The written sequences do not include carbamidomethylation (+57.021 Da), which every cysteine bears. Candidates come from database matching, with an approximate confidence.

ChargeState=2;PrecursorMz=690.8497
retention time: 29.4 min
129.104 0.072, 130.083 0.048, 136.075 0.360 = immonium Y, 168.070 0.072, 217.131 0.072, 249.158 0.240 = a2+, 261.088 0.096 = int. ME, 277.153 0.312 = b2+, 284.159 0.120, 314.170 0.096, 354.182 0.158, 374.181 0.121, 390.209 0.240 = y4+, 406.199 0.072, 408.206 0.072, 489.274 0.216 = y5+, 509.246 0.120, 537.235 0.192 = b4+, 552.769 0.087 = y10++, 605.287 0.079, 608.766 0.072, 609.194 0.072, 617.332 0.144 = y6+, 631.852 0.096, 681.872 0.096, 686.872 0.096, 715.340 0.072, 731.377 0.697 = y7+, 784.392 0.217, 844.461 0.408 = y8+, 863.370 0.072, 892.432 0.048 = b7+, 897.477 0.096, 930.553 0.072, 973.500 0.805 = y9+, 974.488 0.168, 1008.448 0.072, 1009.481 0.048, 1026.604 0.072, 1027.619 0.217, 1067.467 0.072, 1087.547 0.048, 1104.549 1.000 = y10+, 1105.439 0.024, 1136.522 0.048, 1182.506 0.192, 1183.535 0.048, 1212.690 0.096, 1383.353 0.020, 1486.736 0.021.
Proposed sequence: YLMEINQVSGAR, 0.99
Mods: none
Chemical formula: C59H97N17O19S
Theoretical neutral mass: 1379.6867 Da
Mass error: -1.4 ppm
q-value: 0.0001
Observed mass: 1379.685 Da
Order not fixed by the main ion series: Y1-L2, S9-R12

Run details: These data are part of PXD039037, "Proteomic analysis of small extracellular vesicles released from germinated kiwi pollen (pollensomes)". Species: Actinidia chinensis. Enzyme: trypsin. Data acquired on TripleTOF 6600.